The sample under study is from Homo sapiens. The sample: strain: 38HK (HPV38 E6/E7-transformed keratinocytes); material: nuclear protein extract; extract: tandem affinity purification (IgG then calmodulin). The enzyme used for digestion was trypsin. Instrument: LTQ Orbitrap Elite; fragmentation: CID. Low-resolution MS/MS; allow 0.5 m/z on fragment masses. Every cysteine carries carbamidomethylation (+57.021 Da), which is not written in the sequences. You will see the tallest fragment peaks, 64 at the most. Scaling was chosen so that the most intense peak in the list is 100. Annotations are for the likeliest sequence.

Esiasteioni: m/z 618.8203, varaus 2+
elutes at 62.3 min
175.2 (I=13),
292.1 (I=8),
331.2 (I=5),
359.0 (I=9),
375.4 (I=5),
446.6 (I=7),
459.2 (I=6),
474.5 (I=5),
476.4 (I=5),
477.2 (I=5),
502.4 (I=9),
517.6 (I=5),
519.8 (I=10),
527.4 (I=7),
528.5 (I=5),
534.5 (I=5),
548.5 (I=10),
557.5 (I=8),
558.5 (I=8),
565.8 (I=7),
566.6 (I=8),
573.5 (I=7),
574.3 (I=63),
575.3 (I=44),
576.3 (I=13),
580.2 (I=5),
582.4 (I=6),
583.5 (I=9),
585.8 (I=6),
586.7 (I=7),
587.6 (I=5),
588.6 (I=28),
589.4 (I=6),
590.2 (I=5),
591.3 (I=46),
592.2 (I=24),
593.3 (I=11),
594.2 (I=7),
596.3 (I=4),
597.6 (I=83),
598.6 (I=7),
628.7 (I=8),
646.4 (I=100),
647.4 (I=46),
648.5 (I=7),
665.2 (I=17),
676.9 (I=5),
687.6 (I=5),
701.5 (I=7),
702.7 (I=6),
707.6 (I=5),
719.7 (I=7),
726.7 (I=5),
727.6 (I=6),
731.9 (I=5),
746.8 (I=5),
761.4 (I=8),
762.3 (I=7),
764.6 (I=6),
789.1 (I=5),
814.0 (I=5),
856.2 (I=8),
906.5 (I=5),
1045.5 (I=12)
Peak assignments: y1 at 175.2; y6 at 646.4; b4 at 591.3; b4-NH3 at 574.3; b9-NH3 at 1045.5; y7 or b6 at 761.4; y6 M+1 at 647.4
Interpretation: [Carbamyl]-RYLDGLTAER, probability 80%; or anything else, probability 20%
Precursor neutral mass: 1235.626 Da